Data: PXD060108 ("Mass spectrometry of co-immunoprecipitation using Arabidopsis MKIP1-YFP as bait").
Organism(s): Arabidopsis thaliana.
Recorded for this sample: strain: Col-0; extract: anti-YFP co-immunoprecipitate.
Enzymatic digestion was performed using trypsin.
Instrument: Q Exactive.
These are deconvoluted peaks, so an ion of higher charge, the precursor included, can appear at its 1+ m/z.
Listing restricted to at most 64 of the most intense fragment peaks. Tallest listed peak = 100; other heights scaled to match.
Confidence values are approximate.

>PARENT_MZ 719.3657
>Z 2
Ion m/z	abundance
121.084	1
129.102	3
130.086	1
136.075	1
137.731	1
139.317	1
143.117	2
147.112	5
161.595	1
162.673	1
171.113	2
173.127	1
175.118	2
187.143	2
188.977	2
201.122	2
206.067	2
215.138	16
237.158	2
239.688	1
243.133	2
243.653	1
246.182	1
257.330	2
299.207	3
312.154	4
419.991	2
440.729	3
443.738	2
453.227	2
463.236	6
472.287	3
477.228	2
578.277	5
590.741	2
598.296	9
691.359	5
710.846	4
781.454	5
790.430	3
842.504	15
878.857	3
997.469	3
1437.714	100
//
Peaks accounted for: [(129.10, "y1-H2O"), (130.09, "y1-NH3"), (147.11, "y1"), (187.14, "a2"), (215.14, "b2"), (312.15, "b3-H2O"), (477.23, "y5"), (578.28, "y6"), (691.36, "y7"), (710.85, "prec-NH3(2+)"), (790.43, "y8"), (1437.71, "prec")]
Candidates:
#1 ITDGNFVITSADGK 0.90
PTMs: none
Formula: C62H100N16O23
Precursor error: +1.5 ppm
Explained intensity: 63%
Backbone bonds with an ion: 6 of 13
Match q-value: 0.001
Precursor neutral mass: 1436.717 Da